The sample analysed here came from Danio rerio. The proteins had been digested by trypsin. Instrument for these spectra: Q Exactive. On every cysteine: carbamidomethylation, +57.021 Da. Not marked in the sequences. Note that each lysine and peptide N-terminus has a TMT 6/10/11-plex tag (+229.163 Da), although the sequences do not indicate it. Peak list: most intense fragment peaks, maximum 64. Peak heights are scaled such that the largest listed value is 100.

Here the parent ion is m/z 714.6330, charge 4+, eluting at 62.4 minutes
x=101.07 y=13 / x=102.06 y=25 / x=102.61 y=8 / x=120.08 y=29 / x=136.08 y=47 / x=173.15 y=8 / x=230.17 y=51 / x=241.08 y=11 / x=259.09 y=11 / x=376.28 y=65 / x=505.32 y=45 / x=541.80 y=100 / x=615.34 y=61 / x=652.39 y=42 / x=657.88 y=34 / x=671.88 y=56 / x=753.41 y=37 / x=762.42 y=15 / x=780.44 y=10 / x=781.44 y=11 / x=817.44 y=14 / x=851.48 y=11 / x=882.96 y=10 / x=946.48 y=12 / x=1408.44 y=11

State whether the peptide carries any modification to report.
None to report.

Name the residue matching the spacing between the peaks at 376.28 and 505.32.
They sit 129.04 apart, and that matches glutamate (E) (residue mass 129.04).

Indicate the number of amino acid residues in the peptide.
Number of residues: 17.

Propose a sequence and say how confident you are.
HKNEDFLYQEELAQFEK
Reliability: 99%

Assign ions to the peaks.
101.07: Imm-Q
102.06: Imm-E
120.08: Imm-F
136.08: Imm-Y
230.17: cleaved tag
241.08: int EE-H2O
259.09: int EE
376.28: y1
505.32: y2
541.80: b5++
615.34: b6++
652.39: y3
671.88: b7++
753.41: b8++
780.44: y4
817.44: b9++
851.48: y5
946.48: b11++

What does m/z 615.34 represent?
The m/z 615.34 peak is b6++, meaning the first 6 residues (HKNEDF), charge 2+.

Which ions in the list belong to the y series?
y1, y2, y3, y4 and y5.

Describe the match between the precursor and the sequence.
The calculated value is m/z 714.6350, and the resulting error is -2.8 ppm.

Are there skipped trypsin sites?
1, namely after K2.